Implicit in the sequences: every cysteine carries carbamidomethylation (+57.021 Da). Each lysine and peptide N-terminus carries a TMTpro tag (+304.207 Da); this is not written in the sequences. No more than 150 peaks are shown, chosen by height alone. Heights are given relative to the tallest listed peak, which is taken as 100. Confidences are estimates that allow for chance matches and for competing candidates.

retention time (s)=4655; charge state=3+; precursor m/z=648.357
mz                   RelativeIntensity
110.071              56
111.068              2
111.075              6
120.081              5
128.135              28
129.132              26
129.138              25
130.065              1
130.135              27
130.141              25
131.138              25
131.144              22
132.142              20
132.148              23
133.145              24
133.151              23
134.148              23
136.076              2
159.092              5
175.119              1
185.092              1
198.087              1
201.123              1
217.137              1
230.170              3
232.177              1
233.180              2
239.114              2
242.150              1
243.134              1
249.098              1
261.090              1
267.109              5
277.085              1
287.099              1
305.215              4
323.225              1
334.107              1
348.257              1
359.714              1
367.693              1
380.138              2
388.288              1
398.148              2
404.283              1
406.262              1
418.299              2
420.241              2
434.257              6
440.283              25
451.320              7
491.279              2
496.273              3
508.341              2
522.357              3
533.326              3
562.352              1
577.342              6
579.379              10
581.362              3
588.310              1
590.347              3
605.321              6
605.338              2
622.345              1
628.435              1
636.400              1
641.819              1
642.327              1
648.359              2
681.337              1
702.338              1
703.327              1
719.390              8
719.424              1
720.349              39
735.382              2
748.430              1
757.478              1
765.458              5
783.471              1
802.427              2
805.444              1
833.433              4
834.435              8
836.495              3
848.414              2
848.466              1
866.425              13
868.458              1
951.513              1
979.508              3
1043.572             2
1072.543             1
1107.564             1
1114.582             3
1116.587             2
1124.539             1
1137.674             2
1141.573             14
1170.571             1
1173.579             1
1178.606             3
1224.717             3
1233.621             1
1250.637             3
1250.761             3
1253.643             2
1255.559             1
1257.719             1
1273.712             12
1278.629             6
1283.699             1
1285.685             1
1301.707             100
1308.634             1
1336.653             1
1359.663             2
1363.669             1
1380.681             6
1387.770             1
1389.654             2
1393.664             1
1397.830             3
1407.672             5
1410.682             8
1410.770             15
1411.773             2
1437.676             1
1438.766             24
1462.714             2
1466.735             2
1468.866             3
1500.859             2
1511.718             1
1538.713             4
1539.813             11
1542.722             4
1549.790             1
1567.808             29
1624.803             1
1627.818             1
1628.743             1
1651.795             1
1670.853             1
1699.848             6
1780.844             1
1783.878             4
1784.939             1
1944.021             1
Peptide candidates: {"DLGEM[Oxidation]LQAWGAK": "highly likely"}
Modifications: oxidation on M5
Molecular formula: C74[13C]14H141N17[15N]4O25S
Share of listed intensity explained: 41%
Backbone bonds with an ion: 11 of 11
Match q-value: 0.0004
Organism: Rattus norvegicus
Measured neutral mass: 1942.049 Da
Ion assignments: 128.135 [reporter]; 129.132 [reporter]; 129.138 [reporter]; 130.135 [reporter]; 130.141 [reporter]; 131.138 [reporter]; 131.144 [reporter]; 132.142 [reporter]; 132.148 [reporter]; 133.145 [reporter]; 133.151 [reporter]; 134.148 [reporter]; 159.092 [imm W]; 305.215 [cleaved tag]; 420.241 [b1]; 451.320 [y1]; 522.357 [y2]; 533.326 [b2]; 562.352 [a3]; 579.379 [y3]; 590.347 [b3]; 648.359 [p^3]; 719.390 [b4]; 748.430 [y4-NH3]; 765.458 [y4]; 802.427 [b5-CH4SO]; 836.495 [y5]; 848.414 [b5-H2O]; 866.425 [b5]; 951.513 [a6]; 979.508 [b6]; 1043.572 [b7-CH4SO]; 1107.564 [b7]; 1178.606 [b8]

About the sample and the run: The sample analysed here came from Rattus norvegicus. Sample details: material: hippocampus; time: aged (70 weeks old at start); tmt mix: ethanol gavage and water gavage rats; fraction: 6. The digesting enzyme was trypsin. Instrument used: Q Exactive HF.